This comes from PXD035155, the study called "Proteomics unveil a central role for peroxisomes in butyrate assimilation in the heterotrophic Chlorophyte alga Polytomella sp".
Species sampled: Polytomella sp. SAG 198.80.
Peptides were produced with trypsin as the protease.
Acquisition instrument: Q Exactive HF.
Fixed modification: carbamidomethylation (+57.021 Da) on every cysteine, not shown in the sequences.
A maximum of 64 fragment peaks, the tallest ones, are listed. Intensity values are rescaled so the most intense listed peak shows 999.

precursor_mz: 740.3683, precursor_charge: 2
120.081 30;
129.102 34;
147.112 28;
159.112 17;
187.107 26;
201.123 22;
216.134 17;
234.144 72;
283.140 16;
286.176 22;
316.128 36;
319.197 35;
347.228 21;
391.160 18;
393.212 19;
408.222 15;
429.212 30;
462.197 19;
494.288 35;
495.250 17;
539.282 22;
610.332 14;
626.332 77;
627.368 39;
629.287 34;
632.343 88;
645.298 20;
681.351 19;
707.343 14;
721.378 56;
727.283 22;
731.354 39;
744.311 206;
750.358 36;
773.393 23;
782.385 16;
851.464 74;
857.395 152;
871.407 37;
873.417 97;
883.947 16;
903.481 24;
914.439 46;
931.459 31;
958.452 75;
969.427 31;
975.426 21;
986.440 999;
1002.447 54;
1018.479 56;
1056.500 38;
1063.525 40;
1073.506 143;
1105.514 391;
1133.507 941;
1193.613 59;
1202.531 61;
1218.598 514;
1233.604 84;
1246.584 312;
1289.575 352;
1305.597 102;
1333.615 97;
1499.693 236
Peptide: DIERDDIEFISK
Assignment confidence: 99%
Not ruled out: n/a
Modifications: none
Cleavages seen: 7 of 11
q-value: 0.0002
Source protein: T-complex protein 1 subunit delta (PPAR00522_LOCUS16894, A0A7S0VJK2)
Residues: 316-327
Measured neutral mass: 1478.722 Da
Residues the ladder does not order: D1-D5
Fragment matches:
120.081 30 F immonium;
129.102 34 y1-H2O;
147.112 28 y1;
159.112 17 n/a;
187.107 26 n/a;
201.123 22 a2;
216.134 17 y2-H2O;
234.144 72 y2;
283.140 16 n/a;
286.176 22 n/a;
316.128 36 n/a;
319.197 35 n/a;
347.228 21 y3;
391.160 18 n/a;
393.212 19 n/a;
408.222 15 n/a;
429.212 30 n/a;
462.197 19 n/a;
494.288 35 n/a;
495.250 17 n/a;
539.282 22 n/a;
610.332 14 n/a;
626.332 77 n/a;
627.368 39 n/a;
629.287 34 b5;
632.343 88 n/a;
645.298 20 n/a;
681.351 19 n/a;
707.343 14 n/a;
721.378 56 n/a;
727.283 22 b6-NH3;
731.354 39 parent-H2O^2;
744.311 206 b6;
750.358 36 n/a;
773.393 23 n/a;
782.385 16 n/a;
851.464 74 n/a;
857.395 152 b7;
871.407 37 n/a;
873.417 97 n/a;
883.947 16 n/a;
903.481 24 n/a;
914.439 46 n/a;
931.459 31 n/a;
958.452 75 n/a;
969.427 31 n/a;
975.426 21 n/a;
986.440 999 b8;
1002.447 54 n/a;
1018.479 56 n/a;
1056.500 38 n/a;
1063.525 40 n/a;
1073.506 143 n/a;
1105.514 391 a9;
1133.507 941 b9;
1193.613 59 n/a;
1202.531 61 n/a;
1218.598 514 a10;
1233.604 84 y10-H2O;
1246.584 312 b10;
1289.575 352 n/a;
1305.597 102 n/a;
1333.615 97 b11;
1499.693 236 n/a